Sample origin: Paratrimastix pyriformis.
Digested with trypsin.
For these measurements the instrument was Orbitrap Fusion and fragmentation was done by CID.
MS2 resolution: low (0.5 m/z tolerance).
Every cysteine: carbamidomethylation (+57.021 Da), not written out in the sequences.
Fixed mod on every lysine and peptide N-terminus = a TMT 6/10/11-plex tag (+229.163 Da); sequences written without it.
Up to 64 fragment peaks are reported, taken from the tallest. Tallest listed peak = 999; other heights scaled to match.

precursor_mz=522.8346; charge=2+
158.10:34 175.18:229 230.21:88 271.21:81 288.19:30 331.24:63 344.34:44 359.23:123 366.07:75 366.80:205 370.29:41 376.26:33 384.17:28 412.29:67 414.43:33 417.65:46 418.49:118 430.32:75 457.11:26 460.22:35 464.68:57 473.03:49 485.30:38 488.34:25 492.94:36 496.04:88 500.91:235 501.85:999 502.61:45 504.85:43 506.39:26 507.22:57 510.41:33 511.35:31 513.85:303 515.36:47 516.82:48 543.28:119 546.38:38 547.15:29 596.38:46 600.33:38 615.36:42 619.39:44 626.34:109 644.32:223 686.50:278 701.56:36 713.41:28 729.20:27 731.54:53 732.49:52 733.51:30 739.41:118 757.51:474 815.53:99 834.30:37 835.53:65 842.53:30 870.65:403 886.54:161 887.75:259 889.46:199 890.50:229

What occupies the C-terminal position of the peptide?
Arginine, written R.

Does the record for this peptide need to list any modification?
Negative.

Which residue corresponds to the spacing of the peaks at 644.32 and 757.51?
Spacing 113.19 -> leucine or isoleucine (L/I), residue mass 113.08.

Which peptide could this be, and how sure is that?
EALTLLR
Conf.: very high, 99%

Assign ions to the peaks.
y1-NH3 (158.10); y1 (175.18); y2-NH3 (271.21); y2 (288.19); a1 (331.24); b1 (359.23); b2-H2O (412.29); b2 (430.32); y4-NH3 (485.30); parent-H2O^2 (513.85); a3 (515.36); b3 (543.28); y5 (615.36); b4-H2O (626.34); b4 (644.32); y6 (686.50); b5-H2O (739.41); b5 (757.51); b6 (870.65)

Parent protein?
Response regulator (PAPYR_5557, A0ABQ8UH70), residues 2735 to 2741.